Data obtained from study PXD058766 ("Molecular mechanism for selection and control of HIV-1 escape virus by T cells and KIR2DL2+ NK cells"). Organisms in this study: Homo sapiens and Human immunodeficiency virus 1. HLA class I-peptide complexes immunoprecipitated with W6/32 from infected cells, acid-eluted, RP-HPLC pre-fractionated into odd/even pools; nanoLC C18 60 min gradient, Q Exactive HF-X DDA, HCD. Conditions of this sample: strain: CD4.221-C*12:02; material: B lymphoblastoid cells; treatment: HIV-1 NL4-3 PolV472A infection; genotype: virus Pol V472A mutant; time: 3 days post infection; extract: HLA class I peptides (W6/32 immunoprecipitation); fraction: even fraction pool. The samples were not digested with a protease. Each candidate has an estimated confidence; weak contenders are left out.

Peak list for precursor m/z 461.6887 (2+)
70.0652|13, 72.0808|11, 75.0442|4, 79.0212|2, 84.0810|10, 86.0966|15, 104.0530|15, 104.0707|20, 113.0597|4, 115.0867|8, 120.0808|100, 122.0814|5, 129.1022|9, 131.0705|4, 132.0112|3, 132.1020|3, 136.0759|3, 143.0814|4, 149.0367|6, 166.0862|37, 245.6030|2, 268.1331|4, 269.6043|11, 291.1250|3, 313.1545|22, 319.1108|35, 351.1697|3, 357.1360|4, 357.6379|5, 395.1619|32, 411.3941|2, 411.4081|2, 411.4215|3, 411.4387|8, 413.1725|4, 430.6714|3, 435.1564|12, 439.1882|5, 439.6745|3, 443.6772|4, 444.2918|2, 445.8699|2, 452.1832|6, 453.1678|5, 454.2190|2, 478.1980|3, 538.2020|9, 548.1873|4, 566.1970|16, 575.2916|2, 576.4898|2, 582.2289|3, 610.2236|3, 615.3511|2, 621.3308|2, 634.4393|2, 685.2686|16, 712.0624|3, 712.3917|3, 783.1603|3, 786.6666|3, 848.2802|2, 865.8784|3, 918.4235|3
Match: no confident match
Precursor neutral mass: 921.363 Da